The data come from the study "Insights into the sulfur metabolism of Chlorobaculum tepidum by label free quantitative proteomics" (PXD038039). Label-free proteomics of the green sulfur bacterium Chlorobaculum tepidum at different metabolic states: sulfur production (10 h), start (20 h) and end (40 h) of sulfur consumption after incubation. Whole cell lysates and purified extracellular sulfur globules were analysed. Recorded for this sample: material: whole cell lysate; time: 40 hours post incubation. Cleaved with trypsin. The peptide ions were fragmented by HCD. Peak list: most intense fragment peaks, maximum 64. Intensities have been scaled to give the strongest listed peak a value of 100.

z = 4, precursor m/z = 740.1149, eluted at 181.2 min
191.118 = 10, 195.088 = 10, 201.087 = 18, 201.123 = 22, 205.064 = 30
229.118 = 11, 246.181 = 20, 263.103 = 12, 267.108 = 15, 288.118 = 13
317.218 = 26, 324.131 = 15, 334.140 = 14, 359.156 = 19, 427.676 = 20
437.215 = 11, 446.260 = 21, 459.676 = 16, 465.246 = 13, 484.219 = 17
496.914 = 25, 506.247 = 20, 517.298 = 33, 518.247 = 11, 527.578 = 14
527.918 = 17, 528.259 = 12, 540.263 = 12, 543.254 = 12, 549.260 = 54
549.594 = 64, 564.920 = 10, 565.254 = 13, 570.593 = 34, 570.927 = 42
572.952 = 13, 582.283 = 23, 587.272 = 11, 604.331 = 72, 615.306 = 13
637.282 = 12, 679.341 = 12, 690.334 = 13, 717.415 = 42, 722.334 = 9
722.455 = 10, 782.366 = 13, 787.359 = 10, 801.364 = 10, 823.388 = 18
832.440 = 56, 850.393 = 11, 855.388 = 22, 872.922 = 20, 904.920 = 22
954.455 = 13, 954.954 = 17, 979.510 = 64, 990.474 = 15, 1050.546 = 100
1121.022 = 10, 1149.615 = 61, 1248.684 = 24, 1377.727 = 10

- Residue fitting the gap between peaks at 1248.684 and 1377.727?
  They sit 129.043 apart, and that matches glutamate (E) (residue mass 129.043).

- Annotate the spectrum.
  internal GH	195.088
internal AE	201.087
internal LS	201.123
b2+	205.064
internal VE	229.118
y2+	246.181
internal FD	263.103
internal EH	267.108
internal SAE	288.118
y3+	317.218
internal GHE	324.131
internal AFD	334.140
internal SAEA	359.156
internal ELGH	437.215
y4+	446.260
b8++	459.676
internal HEVV	465.246
y5+	517.298
b14+++	527.578
b15+++	570.593
b15+++ iso1	570.927
y6+	604.331
b11++	637.282
y7+	717.415
b13++	722.334
y8+	832.440
b15++	855.388
b16++	904.920
b17++	954.455
b17++ iso1	954.954
y9+	979.510
y10+	1050.546
b20++	1121.022
y11+	1149.615
y12+	1248.684
y13+	1377.727

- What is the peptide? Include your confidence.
  M[Oxidation]GSNM[Oxidation]VEHLLELGHEVVAFDLSAEAVK
Posterior probability: 99%

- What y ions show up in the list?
  y2, y3, y4, y5, y6, y7, y8, y9, y10, y11, y12 and y13.

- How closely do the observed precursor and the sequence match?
  The expected m/z is 740.1150, making the error -0.2 ppm.

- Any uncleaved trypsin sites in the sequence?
  No, none.

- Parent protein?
  6-phosphogluconate dehydrogenase, decarboxylating, putative (CT1874, Q8KBB5), residues 1 to 27.